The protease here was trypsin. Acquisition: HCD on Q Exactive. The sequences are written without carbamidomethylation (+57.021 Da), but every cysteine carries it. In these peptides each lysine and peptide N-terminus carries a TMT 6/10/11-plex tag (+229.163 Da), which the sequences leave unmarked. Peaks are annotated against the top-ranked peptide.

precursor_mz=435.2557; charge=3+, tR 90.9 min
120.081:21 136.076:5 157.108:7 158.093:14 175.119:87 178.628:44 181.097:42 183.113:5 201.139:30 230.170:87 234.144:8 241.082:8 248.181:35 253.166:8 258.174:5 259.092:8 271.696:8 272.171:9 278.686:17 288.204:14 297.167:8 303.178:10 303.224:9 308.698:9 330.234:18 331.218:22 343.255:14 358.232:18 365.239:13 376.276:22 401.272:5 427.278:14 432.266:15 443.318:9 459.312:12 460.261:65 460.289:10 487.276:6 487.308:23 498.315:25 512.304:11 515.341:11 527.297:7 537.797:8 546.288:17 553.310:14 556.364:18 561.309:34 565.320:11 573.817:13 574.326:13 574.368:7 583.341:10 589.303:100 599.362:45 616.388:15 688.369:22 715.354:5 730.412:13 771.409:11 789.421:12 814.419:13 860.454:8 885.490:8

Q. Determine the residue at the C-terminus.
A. R, arginine.

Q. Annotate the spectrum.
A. 157.11 [y1-H2O], 158.09 [y1-NH3], 175.12 [y1], 230.17 [whole tag], 241.08 [int EE-H2O], 258.17 [y4^2+], 259.09 [int EE], 303.22 [a1], 308.70 [y5^2+], 331.22 [b1], 358.23 [y6^2+], 427.28 [y3-NH3], 432.27 [a2], 460.26 [b2], 487.28 [y8^2+], 498.32 [y4-NH3], 515.34 [y4], 561.31 [a3], 565.32 [b8^2+], 589.30 [b3], 599.36 [y5-NH3], 616.39 [y5], 688.37 [b4], 771.41 [b5-H2O], 789.42 [b5], 860.45 [b6]

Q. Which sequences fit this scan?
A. TEEVTALRR
Conf.: 0.99
Next best: none

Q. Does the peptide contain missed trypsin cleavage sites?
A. Total missed: 1 (after R8).